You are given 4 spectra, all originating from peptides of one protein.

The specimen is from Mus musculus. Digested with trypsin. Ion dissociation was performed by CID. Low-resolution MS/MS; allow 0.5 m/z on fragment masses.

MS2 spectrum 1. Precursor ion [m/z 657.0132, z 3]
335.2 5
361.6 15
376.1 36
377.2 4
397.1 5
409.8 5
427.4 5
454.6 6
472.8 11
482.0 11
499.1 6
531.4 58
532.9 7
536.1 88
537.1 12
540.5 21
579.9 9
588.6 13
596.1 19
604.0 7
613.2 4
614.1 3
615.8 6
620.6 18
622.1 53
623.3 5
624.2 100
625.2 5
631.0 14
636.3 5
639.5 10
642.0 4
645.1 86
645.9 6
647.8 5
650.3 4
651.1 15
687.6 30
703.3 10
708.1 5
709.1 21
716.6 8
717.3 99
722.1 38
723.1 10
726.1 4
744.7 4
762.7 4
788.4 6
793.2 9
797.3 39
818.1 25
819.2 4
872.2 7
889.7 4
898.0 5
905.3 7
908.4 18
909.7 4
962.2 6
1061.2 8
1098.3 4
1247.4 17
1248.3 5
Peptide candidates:
  (tmt)-AEQFLSGVDAWC(cam)K(tmt), probability 99%
Assignments: 376.1 y1; 536.1 y2; 722.1 y3; 361.6 y3^2+; 793.2 y4; 397.1 y4^2+; 908.4 y5; 454.6 y5^2+; 532.9 y7^2+; 818.1 b5; 905.3 b6; 962.2 b7; 482.0 b7^2+; 1061.2 b8; 531.4 b8^2+; 588.6 b9^2+; 1247.4 b10; 624.2 b10^2+; 717.3 b11^2+; 797.3 b12^2+; 472.8 b7-H2O^2+; 579.9 b9-H2O^2+; 651.1 precursor-H2O^3+; 377.2 y1 isotope; 537.1 y2 isotope; 723.1 y3 isotope; 819.2 b5 isotope; 1248.3 b10 isotope

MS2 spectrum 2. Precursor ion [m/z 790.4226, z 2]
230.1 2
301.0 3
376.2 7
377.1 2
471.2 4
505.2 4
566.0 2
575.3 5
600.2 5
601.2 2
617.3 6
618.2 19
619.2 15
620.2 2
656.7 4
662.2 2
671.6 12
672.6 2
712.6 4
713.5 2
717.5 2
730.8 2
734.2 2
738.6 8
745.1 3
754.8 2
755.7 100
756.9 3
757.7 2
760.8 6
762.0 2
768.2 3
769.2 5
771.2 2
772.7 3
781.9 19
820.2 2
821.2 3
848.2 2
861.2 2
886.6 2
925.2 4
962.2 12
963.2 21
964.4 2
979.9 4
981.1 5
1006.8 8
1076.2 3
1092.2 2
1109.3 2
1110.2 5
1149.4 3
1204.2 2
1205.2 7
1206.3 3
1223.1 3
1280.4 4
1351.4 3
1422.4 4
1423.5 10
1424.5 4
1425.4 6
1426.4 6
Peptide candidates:
  (tmt)-AGLEC(cam)SDIEK(tmt), probability 99%
Assignments: 376.2 y1; 505.2 y2; 618.2 y3; 301.0 b1; 471.2 b3; 962.2 b7; 963.2 y6-NH3; 377.1 y1 isotope; 964.4 y6-NH3 isotope

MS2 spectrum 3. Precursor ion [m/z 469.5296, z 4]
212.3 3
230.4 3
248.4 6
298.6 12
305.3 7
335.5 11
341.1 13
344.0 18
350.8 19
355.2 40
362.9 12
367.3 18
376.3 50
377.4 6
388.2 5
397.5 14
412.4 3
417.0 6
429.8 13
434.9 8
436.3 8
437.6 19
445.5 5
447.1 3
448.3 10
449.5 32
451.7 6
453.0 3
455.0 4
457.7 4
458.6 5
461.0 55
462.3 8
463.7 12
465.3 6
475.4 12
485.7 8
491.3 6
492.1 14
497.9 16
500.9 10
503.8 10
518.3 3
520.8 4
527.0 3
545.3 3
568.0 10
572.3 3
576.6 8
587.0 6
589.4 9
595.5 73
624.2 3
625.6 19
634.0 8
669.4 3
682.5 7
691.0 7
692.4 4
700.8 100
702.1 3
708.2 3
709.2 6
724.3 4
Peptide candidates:
  (tmt)-HQNDVRPIPNVK(tmt), probability 99%
Assignments: 376.3 y1; 475.4 y2; 589.4 y3; 344.0 y4^2+; 527.0 y7^2+; 576.6 y8^2+; 634.0 y9^2+; 691.0 y10^2+; 461.0 y10^3+; 503.8 y11^3+; 367.3 b1; 724.3 b4; 362.9 b4^2+; 595.5 b8^2+; 397.5 b8^3+; 429.8 b9^3+; 700.8 b10^2+; 500.9 b11^3+; 377.4 y1 isotope

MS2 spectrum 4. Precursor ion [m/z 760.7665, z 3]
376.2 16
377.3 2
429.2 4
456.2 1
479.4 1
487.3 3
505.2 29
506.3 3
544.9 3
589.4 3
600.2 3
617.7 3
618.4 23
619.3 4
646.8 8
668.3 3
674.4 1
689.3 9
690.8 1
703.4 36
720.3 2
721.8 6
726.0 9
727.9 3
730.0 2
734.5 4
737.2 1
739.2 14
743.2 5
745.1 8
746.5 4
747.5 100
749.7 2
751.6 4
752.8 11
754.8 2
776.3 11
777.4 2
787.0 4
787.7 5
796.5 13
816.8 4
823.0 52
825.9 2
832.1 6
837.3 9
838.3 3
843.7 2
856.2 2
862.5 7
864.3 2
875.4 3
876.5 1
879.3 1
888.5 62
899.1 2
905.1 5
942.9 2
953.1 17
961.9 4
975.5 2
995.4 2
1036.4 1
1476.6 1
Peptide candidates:
  (tmt)-QAPPDVPTAADLVSAIEK(tmt), probability 99%
Assignments: 376.2 y1; 505.2 y2; 618.4 y3; 689.3 y4; 776.3 y5; 875.4 y6; 961.9 y17^2+; 429.2 b2; 837.3 b6; 589.4 b10^2+; 646.8 b11^2+; 703.4 b12^2+; 752.8 b13^2+; 796.5 b14^2+; 832.1 b15^2+; 888.5 b16^2+; 487.3 y2-H2O; 600.2 y3-H2O; 544.9 b9-H2O^2+; 823.0 b15-H2O^2+; 953.1 b17^2+ or y17-H2O^2+; 377.3 y1 isotope; 506.3 y2 isotope; 619.3 y3 isotope; 777.4 y5 isotope; 838.3 b6 isotope; 876.5 y6 isotope

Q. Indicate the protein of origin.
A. Kalirin (Kalrn, A2CG49).